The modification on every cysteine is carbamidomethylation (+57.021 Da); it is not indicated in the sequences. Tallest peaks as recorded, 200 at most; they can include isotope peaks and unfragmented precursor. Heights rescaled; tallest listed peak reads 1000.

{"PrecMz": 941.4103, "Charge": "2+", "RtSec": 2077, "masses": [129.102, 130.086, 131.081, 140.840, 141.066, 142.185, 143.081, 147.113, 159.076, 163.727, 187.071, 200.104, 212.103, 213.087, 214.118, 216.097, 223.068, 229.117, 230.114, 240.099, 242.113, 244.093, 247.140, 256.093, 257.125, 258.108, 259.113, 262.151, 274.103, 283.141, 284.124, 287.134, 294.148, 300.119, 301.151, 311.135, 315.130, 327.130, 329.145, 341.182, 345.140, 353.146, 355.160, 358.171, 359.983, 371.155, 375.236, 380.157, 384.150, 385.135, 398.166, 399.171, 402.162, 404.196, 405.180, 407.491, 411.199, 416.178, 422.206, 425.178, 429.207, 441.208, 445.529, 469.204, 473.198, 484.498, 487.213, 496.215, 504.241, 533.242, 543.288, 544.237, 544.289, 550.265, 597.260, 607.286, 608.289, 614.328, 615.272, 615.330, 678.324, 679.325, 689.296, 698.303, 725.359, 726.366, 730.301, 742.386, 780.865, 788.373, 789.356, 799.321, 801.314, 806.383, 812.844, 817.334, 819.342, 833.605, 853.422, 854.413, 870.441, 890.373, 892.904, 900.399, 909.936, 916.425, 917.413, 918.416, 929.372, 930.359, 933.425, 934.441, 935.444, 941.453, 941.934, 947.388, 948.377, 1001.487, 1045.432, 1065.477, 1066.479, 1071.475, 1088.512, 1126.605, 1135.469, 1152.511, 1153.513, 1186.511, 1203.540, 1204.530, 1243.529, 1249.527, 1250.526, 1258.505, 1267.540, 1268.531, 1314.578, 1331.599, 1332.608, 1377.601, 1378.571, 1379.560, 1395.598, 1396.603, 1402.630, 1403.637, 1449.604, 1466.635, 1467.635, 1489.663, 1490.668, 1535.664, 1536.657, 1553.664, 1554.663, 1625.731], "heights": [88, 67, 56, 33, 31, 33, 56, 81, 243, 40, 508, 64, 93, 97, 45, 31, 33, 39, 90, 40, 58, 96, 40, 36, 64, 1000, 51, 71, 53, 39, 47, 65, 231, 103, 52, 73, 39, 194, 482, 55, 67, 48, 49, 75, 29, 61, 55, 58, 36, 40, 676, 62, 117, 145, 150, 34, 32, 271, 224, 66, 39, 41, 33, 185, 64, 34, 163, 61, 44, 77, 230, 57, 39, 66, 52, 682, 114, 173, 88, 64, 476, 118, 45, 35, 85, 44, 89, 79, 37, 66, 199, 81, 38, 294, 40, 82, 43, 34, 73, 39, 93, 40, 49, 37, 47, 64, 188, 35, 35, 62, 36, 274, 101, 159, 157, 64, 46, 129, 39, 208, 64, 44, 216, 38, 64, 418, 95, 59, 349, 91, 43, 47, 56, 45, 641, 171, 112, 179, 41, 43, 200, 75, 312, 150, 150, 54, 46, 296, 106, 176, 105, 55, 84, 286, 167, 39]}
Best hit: DAAASAQDSMQQAGQQM[+15.9949]K, confident
Mods: oxidation on M17
Molecular formula: C72H120N24O31S2
Calculated mass: 1880.7993 Da
Precursor mass error: +3.6 ppm
Bonds covered: 16 of 17
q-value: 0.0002
Measured neutral mass: 1880.806 Da
Residues the ladder does not order: D1-A2
Peaks accounted for: 147.11 (y1), 294.15 (y2), 422.21 (y3), 550.27 (y4), 607.29 (y5), 678.32 (y6), 806.38 (y7), 934.44 (y8), 1065.48 (y9), 533.24 (y9^2+), 1152.51 (y10), 1267.54 (y11), 1395.60 (y12), 698.30 (y12^2+), 1466.64 (y13), 1553.66 (y14), 187.07 (b2), 258.11 (b3), 329.15 (b4), 416.18 (b5), 487.21 (b6), 615.27 (b7), 730.30 (b8), 817.33 (b9), 948.38 (b10), 129.10 (y1-H2O), 130.09 (y1-NH3), 404.20 (y3-H2O), 405.18 (y3-NH3), 543.29 (y5-CH4SO), 614.33 (y6-CH4SO), 742.39 (y7-CH4SO), 789.36 (y7-NH3), 870.44 (y8-CH4SO), 917.41 (y8-NH3), 1001.49 (y9-CH4SO), 1088.51 (y10-CH4SO), 1203.54 (y11-CH4SO), 1249.53 (y11-H2O), 1331.60 (y12-CH4SO), 1378.57 (y12-NH3), 689.30 (y12-H2O^2+), 1402.63 (y13-CH4SO), 1449.60 (y13-NH3), 1489.66 (y14-CH4SO), 1535.66 (y14-H2O), 240.10 (b3-H2O), 311.14 (b4-H2O), 398.17 (b5-H2O), 469.20 (b6-H2O), 597.26 (b7-H2O), 799.32 (b9-H2O), 930.36 (b10-H2O), 1258.51 (b13-NH3), 159.08 (a2), 230.11 (a3), 301.15 (a4), 143.08 (int(AA)), 200.10 (int(AQ)), 214.12 (int(AAA)), 216.10 (int(QD-CO)), 244.09 (int(QD)), 257.13 (int(QQ)), 287.13 (int(SAQ)), 315.13 (int(AQD)), 358.17 (int(ASAQ)), 402.16 (int(SAQD)), 259.11 (b3 M+1), 399.17 (b5-H2O M+1), 544.29 (y5-CH4SO M+1), 608.29 (y5 M+1), 615.33 (y6-CH4SO M+1), 679.33 (y6 M+1), 918.42 (y8-NH3 M+1), 935.44 (y8 M+1), 1066.48 (y9 M+1), 1153.51 (y10 M+1), 1250.53 (y11-H2O M+1), 1332.61 (y12-CH4SO M+1), 1396.60 (y12 M+1), 1403.64 (y13-CH4SO M+1), 1467.64 (y13 M+1), 1490.67 (y14-CH4SO M+1), 1536.66 (y14-H2O M+1), 1554.66 (y14 M+1)

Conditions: Recorded for this sample: organism: Brassica napus; material: rapeseed protein isolate; extract: alkaline extraction, acid precipitation, soluble at pH 7.2, ultrafiltration 3 kDa. The enzyme used for digestion was trypsin. Instrument and fragmentation method: Orbitrap Exploris 480, HCD.